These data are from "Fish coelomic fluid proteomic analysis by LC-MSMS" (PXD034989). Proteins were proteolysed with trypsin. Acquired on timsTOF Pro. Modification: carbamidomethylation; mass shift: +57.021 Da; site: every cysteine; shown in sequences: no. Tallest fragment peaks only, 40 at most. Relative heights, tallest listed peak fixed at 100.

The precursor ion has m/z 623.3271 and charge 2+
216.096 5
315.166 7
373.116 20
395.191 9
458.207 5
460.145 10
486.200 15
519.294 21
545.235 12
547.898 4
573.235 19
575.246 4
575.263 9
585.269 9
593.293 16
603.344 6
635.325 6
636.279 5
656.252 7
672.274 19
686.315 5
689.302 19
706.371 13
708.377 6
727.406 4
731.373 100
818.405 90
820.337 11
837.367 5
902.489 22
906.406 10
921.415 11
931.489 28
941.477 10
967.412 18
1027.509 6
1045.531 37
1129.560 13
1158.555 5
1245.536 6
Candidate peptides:
  VTNLSPDCIVK | near certain, 99%
Modified residues: only the fixed ones | Calculated monoisotopic mass: 1244.6435 Da | Error: -3.1 ppm | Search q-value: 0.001 | Precursor neutral mass: 1244.640 Da | Order taken from the database: V1-T2, P6-D7, C8-K11
Peak assignments: internal TN at 216.096; b3 at 315.166; internal PDC at 373.116; internal SPDC at 460.145; internal PDCI at 486.200; y4 at 519.294; internal PDCIV at 585.269; y6 at 731.373; y7 at 818.405; y8 at 931.489; y9 at 1045.531; y10-NH3 at 1129.560
Another precursor seems to contribute: LYFMNNGPCK, 2+, precursor 622.28. Ions: y5 at 575.263; y6 at 689.302; y7 at 820.337; y8 at 967.412